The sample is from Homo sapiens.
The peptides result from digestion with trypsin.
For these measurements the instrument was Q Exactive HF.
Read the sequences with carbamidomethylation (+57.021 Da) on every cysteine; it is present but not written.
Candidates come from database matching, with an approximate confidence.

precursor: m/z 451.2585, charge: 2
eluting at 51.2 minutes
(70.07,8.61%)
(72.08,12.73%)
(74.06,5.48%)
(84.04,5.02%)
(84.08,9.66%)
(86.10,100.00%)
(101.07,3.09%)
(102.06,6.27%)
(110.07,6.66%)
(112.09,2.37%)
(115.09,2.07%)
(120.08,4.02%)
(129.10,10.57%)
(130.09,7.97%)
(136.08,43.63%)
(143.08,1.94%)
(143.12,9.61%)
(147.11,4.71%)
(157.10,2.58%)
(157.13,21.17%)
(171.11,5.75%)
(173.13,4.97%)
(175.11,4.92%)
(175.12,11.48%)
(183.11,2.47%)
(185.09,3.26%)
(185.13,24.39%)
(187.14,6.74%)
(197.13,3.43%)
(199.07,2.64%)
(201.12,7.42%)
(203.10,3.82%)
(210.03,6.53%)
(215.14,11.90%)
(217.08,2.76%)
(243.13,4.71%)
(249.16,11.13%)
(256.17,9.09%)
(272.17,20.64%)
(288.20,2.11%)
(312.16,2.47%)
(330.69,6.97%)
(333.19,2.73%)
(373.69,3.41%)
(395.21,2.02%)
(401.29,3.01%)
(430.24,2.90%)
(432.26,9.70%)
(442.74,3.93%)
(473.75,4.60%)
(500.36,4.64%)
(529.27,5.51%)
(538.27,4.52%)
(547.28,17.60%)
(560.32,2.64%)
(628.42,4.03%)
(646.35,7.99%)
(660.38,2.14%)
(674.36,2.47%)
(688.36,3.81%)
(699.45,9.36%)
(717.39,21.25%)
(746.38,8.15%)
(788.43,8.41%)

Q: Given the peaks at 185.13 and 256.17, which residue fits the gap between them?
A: A residue mass of 71.04, that of alanine (A), matches the observed gap of 71.04.

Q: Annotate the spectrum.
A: 175.12 is y1, 333.19 is y3, 432.26 is y4, 547.28 is y5, 646.35 is y6, 717.39 is y7, 788.43 is y8, 185.13 is b2, 256.17 is b3, 529.27 is y5-H2O, 157.13 is a2, 115.09 is internal AA-CO, 143.08 is internal AA, 143.12 is internal AV-CO, 171.11 is internal AV, 72.08 is V immonium, 86.10 is L/I immonium, 112.09 is R-NH3 immonium

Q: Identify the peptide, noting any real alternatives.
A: LAAVDVSAR
Posterior probability: 99%

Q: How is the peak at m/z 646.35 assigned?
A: The annotation at m/z 646.35 is y6, which stands for the last 6 residues (VDVSAR), charge 1+.

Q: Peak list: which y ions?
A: y1, y3, y4, y5, y6, y7 and y8.

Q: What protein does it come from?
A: Epiplakin (EPPK1, P58107), residues 266 to 274.

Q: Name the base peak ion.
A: The identity of the m/z 86.10 peak is L/I immonium: the immonium ion of leucine or isoleucine.